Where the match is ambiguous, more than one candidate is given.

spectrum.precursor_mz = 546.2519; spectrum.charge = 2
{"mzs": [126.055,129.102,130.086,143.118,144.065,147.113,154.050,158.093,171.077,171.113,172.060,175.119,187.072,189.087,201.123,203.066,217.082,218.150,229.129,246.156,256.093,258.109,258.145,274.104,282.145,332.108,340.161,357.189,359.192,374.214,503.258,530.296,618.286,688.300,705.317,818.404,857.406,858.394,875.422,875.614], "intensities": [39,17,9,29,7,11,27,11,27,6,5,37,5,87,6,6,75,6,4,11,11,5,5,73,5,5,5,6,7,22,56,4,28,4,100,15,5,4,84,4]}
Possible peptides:
  SEGLSDEQAR | 0.99
Chemical formula: C42H70N14O20; Theoretical neutral mass: 1090.4891 Da; Mass error: +0.2 ppm; From protein: NAD-dependent malic enzyme (maeA, B4ESY2); Protein positions: 320-329; Order not shown by the fragments: S1-E2
Interpreted peaks: int(GL-CO) 143.118; y1-NH3 158.093; int(GL) 171.113; y1 175.119; int(EG) 187.072; a2 189.087; int(LS) 201.123; int(SD) 203.066; b2 217.082; y2-NH3 229.129; y2 246.156; b3-H2O 256.093; int(EQ) 258.109; int(GLS) 258.145; b3 274.104; int(SDE) 332.108; y3-NH3 357.189; y3 374.214; y4 503.258; y5 618.286; y6 705.317; y7 818.404; y8-H2O 857.406; y8-NH3 858.394; y8 875.422

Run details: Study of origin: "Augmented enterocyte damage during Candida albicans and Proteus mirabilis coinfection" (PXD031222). The study's record names Candida albicans and Proteus mirabilis HI4320. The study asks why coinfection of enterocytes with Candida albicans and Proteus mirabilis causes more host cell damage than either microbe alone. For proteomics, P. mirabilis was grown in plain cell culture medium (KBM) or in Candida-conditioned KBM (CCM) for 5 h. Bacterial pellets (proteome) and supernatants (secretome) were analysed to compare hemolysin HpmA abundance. Sample details: strain: HI4320; medium: KBM cell culture medium; treatment: none (unconditioned medium); time: 5 h. Digestion was done with trypsin. Analysis was carried out on Q Exactive HF.